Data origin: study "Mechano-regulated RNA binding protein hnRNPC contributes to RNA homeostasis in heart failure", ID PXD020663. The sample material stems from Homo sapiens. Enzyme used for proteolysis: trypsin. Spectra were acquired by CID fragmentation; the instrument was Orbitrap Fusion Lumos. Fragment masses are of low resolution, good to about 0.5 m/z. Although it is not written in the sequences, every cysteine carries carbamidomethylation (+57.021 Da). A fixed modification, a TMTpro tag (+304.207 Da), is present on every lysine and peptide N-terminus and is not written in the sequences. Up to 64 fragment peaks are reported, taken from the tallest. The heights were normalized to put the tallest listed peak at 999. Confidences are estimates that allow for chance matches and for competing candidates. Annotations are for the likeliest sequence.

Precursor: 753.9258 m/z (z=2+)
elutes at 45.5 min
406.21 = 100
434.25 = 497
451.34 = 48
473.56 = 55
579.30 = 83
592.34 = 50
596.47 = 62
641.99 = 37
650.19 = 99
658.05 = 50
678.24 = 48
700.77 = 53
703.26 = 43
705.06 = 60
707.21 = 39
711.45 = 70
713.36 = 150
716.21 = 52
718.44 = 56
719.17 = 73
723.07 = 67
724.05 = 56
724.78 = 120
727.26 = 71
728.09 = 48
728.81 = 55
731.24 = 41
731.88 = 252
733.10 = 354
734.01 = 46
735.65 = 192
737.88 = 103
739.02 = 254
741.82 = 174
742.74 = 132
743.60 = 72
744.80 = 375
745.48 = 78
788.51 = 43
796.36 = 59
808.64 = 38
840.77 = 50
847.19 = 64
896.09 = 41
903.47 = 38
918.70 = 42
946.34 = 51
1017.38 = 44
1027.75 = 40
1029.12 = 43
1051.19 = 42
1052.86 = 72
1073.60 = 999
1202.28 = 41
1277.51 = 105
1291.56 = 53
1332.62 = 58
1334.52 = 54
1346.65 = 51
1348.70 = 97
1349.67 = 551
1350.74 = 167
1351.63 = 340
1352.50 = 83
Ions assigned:
m/z 788.51: y7
m/z 1073.60: y10
m/z 434.25: b1
m/z 1332.62: b10
m/z 406.21: a1
m/z 744.80: precursor-H2O²⁺
Proposed sequence: EPSTQVATTLR
Certainty: highly likely, 95%
Lower-ranked matches: -
Elemental formula: C58[13C]7H112N16[15N]2O22; Calculated monoisotopic mass: 1505.8374 Da; Bonds covered: 3 of 10; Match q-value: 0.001; Protein match: Nascent polypeptide-associated complex subunit alpha, muscle-specific form (NACA, E9PAV3); Residues: 492-502; Precursor neutral mass: 1505.837 Da; Residues the ladder does not order: P2-T4, Q5-L10